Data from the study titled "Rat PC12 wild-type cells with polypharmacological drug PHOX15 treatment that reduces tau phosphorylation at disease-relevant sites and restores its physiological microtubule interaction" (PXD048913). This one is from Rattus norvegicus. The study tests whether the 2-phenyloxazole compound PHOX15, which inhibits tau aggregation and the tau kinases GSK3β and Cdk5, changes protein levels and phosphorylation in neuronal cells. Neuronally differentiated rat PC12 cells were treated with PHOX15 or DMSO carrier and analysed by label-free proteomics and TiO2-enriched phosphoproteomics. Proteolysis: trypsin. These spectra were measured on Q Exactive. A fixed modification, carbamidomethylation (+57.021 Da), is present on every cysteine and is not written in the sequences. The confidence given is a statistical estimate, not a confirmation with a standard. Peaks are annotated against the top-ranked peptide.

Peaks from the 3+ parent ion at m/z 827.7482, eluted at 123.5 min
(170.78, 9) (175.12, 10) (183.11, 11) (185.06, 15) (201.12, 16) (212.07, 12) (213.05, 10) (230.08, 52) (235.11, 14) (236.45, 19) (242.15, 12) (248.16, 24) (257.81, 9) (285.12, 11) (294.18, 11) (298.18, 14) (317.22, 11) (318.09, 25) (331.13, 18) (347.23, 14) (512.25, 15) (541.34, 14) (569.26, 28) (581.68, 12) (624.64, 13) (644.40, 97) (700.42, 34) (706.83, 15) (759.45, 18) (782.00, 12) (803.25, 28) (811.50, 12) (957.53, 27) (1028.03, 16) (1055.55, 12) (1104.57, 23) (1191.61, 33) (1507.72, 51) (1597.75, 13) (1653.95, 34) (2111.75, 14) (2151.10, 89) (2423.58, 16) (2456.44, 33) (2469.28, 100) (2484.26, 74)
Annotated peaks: 212.07 (b2-H2O), 213.05 (b2-NH3), 230.08 (b2), 248.16 (y2), 298.18 (internal PSL), 331.13 (b3), 347.23 (y3), 644.40 (y6), 2151.10 (y18)
Assignment: DNTPLVERFETFCLDPSLVTK (0.90)
PTMs: only the fixed ones
Monoisotopic mass: 2480.2257 Da
Backbone bonds with an ion: 5 of 20
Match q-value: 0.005
From protein: Signal recognition particle subunit SRP68 (Srp68, A0A8I6G2B2)
Measured neutral mass: 2480.223 Da